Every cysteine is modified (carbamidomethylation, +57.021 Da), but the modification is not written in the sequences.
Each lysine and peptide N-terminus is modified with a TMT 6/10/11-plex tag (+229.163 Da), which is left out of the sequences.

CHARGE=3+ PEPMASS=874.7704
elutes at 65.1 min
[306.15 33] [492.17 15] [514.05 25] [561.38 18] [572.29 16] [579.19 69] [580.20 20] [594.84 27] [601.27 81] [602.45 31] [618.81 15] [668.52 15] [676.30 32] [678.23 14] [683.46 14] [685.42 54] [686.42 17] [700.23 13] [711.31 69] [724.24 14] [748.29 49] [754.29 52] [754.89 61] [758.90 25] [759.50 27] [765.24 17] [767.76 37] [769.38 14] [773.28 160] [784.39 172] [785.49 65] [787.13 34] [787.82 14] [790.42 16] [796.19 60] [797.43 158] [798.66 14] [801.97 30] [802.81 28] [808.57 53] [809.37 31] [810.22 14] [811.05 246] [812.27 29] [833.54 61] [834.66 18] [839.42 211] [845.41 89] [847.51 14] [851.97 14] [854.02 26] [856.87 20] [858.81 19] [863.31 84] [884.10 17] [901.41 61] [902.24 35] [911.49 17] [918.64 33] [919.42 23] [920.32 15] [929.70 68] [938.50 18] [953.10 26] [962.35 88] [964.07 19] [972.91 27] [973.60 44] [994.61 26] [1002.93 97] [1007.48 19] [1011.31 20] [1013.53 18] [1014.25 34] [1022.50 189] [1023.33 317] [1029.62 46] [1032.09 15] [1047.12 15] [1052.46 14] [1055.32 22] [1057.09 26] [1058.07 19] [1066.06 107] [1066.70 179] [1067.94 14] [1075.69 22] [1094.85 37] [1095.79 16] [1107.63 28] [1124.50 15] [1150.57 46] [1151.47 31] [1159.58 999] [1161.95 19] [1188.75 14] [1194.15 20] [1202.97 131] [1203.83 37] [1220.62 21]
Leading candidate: DNLIVPILEEEVQNSVSGESEA with a sodium ion in place of a proton (+21.982 Da) (unlocalised)
Conf.: 40%
Lower-ranked matches: other, 60%
Assignments:
306.15: y3
514.05: y5
601.27: y6
602.45: y6 isotope
685.42: b4
686.42: b4 isotope
784.39: b5
785.49: b5 isotope
797.43: b12++
901.41: y9
902.24: y9 isotope
918.64: b14++
962.35: b15++
994.61: b7
1029.62: y10
1107.63: b8
1159.58: b19++
1202.97: b20++

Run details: The sample was sourced from Homo sapiens. Conditions of this sample: material: cell line lysate. The proteins underwent trypsin digestion. Spectra were recorded on Orbitrap Fusion using CID fragmentation. Expect fragment mass errors of up to 0.5 m/z.